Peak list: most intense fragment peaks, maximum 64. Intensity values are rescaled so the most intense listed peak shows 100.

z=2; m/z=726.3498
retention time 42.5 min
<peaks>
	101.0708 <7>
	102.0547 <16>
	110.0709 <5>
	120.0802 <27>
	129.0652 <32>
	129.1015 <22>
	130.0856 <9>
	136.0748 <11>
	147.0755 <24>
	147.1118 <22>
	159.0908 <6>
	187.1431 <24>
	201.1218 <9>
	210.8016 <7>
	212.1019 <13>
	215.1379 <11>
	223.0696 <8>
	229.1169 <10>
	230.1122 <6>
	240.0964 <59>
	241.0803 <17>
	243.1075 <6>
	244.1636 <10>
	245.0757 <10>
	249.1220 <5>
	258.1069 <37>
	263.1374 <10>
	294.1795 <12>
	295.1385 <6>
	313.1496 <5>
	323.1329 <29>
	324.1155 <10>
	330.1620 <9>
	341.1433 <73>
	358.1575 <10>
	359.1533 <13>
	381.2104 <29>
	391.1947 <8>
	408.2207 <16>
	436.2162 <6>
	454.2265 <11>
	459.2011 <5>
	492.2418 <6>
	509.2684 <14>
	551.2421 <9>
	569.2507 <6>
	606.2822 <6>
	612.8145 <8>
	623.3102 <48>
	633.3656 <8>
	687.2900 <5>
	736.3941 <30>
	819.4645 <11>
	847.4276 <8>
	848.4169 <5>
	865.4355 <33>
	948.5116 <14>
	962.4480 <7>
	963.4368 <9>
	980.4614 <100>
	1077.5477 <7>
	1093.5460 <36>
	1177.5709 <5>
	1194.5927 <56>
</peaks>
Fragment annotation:
y1 +K 147.1118
y2 +F 294.1795
y3 +S 381.2104
y4 +Q 509.2684
y5 +N 623.3102
y6 +I 736.3941
y7 +E 865.4355
y8 +D 980.4614
y9 +L 1093.5460
y10 +T 1194.5927
b2 +EQ 258.1069
b3 +T 359.1533
y1-H2O 129.1015
y1-NH3 130.0856
y4-NH3 492.2418
y5-NH3 606.2822
y7-H2O 847.4276
y7-NH3 848.4169
y8-H2O 962.4480
y8-NH3 963.4368
y10-NH3 1177.5709
b2-H2O 240.0964
b2-NH3 241.0803
b3-H2O 341.1433
b4-H2O 454.2265
b5-H2O 569.2507
a1 102.0547
a2 230.1122
int(TL-CO) 187.1431
int(LD-CO) 201.1218
int(TL) 215.1379
int(LD) 229.1169
int(NQ) 243.1075
int(DE) 245.0757
int(TLD) 330.1620
int(LDE) 358.1575
imm. Q 101.0708
imm. F 120.0802
Peptide call: EQTLDEINQSFK
Assignment confidence: confident, 99%
Other contenders: -
Modified residues: none; Mass error: -6.2 ppm; Intensity explained: 75%; Bonds covered: 10 of 11; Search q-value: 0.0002

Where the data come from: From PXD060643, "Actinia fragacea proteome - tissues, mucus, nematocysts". Sample source (organism): Actinia fragacea. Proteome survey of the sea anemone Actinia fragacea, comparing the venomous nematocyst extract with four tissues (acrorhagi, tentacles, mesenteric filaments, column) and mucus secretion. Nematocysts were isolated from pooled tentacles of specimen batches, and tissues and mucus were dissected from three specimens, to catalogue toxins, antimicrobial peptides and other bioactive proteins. The sample: extract: SDT buffer protein extract, trypsin digest. The digestion used trypsin. Acquisition details: instrument Q Exactive HF, fragmentation HCD.